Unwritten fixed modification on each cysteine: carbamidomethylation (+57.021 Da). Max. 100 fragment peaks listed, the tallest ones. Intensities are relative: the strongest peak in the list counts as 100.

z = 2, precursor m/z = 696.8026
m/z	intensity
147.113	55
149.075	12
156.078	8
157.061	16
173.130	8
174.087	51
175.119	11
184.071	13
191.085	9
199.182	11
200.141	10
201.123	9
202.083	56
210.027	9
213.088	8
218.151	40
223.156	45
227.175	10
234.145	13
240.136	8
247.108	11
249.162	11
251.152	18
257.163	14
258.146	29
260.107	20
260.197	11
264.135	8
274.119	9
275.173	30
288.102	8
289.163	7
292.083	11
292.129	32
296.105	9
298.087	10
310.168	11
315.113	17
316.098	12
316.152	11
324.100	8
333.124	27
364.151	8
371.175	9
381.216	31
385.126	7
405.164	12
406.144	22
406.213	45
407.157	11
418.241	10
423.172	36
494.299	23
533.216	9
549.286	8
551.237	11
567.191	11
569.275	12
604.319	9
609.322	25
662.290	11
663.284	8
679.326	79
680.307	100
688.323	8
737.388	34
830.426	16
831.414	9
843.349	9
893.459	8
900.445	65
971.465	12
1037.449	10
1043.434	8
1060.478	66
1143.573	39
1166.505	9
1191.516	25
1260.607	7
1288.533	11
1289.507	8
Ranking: {"NSMCYQDLYAK": 0.99}
Chemical formula: C59H89N15O20S2
Precursor error: +4.1 ppm
Share of listed intensity explained: 37%
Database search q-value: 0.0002
Measured neutral mass: 1391.591 Da
Residues the ladder does not order: N1-S2
Fragment annotation:
y1: 147.113
a2: 174.087
b2-H2O: 184.071
y2-H2O: 200.141
y2-NH3: 201.123
b2: 202.083
y2: 218.151
b3-H2O: 315.113
b3-NH3: 316.098
b3: 333.124
y3: 381.216
YQD internal: 407.157
y4: 494.299
CYQD internal: 567.191
y5: 609.322
y6: 737.388
y7: 900.445
y8: 1060.478
y9: 1191.516

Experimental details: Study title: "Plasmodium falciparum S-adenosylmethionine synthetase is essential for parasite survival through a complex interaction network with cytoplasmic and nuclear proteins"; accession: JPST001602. Recorded for this sample: organism: Plasmodium falciparum; strain: NF54; extract: streptavidin pull-down of biotinylated proteins; method: nanoLC-MS/MS Orbitrap Exploris 480 DDA positive mode. Digestion enzyme: trypsin. Frag. method: HCD.